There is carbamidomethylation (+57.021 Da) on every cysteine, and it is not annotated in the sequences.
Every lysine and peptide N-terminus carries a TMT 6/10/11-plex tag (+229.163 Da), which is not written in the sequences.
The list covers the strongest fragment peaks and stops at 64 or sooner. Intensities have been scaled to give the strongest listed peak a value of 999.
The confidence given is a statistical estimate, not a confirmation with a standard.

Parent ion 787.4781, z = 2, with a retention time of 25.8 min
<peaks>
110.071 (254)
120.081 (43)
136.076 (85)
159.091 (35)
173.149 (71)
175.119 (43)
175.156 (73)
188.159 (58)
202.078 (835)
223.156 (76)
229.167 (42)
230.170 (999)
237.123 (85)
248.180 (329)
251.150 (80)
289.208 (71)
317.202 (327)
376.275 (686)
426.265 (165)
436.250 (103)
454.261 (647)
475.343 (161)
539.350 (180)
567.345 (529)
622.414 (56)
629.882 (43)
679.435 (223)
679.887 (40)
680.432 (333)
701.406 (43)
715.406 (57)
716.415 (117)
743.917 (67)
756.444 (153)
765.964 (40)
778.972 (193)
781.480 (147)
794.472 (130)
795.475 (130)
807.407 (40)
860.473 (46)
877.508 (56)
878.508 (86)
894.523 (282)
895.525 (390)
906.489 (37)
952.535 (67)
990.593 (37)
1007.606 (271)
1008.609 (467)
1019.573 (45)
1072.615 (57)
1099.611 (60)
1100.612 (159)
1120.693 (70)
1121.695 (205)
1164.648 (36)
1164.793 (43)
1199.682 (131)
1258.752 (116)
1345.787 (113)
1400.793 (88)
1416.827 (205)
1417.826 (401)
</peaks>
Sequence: SHIINTGFVK
P(correct): 99%
Order taken from the database: none
Peak assignments: {"immonium H": 110.07, "immonium F": 120.08, "internal HI-CO": 223.16, "cleaved tag": 230.17, "internal HI": 251.15, "a1": 289.21, "b1": 317.20, "y1": 376.28, "a2": 426.27, "b2-H2O": 436.25, "b2": 454.26, "y2": 475.34, "a3": 539.35, "b3": 567.35, "y3": 622.41, "y4": 679.44, "b4": 680.43, "b5": 794.47, "b5 M+1": 795.48, "b6-H2O": 877.51, "y6": 894.52, "b6": 895.53, "b7": 952.54, "y7": 1007.61, "b8": 1099.61, "y8": 1120.69}

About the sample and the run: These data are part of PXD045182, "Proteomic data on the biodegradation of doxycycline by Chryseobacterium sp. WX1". Sample from Chryseobacterium sp. P567. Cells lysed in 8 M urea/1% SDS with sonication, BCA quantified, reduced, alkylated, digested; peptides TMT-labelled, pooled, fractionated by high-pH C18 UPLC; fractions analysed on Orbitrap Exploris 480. Experimental condition: strain: WX1; material: cells; time: 24 h; medium: doxycycline degradation medium. The peptides result from digestion with trypsin. Fragmentation: HCD; instrument: Orbitrap Exploris 480.